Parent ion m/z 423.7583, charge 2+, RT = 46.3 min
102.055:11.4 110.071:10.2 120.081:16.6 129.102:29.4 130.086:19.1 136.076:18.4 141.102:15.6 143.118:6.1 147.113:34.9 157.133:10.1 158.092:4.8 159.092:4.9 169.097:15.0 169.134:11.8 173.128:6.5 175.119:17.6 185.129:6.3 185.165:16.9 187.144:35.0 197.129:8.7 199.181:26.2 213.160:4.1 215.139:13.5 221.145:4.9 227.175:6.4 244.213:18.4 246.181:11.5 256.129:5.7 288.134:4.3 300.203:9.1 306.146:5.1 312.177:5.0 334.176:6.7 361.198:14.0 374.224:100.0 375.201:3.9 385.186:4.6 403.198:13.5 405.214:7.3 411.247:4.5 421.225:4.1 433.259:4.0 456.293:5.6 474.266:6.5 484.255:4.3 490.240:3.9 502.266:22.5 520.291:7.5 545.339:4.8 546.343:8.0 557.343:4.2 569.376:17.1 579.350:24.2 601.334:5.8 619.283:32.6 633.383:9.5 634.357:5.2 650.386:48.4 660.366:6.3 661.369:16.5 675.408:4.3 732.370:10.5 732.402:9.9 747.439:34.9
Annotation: 147.113 (y1+ +K), 246.181 (y2+ +V), 579.350 (y5+ +SFV), 650.386 (y6+ +A), 747.439 (y7+ +P), 374.224 (y7++), 197.129 (b2+ +VP), 502.266 (b5+ +ASF), 601.334 (b6+ +V), 129.102 (y1-H2O+), 130.086 (y1-NH3+), 484.255 (b5-H2O+), 169.134 (a2+), 256.129 (int. PAS), 288.134 (int. ASF-H2O), 306.146 (int. ASF), 334.176 (int. SFV), 403.198 (int. PASF), 405.214 (int. ASFV), 120.081 (F immonium)
Call: VPASFVVK [confident, 99%]
Precursor error: +1.1 ppm
Backbone bonds with an ion: 6 of 7
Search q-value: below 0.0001
Order not fixed by the main ion series: S4-F5

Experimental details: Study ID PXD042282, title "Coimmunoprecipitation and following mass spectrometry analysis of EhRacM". The sample analysed here came from Entamoeba histolytica HM-1:IMSS. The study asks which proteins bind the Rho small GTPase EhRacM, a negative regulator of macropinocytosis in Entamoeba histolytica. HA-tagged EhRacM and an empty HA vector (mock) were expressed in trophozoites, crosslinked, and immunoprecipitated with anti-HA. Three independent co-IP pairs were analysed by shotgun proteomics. Experimental condition: strain: HM-1:IMSS; material: trophozoites; genotype: HA-EhRacM overexpression; treatment: DSP crosslinking; medium: BIS medium; extract: anti-HA co-immunoprecipitation eluate. Protease: trypsin. Spectra from Orbitrap Fusion Lumos.